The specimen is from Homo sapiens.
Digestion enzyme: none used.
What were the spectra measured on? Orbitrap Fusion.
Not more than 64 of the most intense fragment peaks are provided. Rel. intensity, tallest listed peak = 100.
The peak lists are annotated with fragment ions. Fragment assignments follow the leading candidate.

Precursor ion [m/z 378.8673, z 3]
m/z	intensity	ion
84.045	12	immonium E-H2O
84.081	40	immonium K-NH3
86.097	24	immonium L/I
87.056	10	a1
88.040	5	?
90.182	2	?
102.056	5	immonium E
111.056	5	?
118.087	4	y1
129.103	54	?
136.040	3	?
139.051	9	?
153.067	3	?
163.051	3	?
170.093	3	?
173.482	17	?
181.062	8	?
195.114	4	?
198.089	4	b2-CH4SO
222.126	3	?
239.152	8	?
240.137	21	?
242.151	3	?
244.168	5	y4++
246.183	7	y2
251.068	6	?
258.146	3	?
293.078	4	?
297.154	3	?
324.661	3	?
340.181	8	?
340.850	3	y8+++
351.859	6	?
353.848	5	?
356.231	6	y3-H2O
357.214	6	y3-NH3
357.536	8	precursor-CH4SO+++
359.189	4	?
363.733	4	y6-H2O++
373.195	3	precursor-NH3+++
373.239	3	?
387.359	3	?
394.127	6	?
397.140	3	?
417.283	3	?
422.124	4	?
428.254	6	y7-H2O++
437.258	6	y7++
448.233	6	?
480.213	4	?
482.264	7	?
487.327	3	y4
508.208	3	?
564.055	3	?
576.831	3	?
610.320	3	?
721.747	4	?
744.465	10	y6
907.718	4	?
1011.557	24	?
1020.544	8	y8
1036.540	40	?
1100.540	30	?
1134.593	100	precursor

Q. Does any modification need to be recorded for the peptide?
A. Yes, specifically oxidation on M2.

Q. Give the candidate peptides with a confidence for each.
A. NM(ox)EEKIQKV
Estimated probability: 0.99
Runners-up: -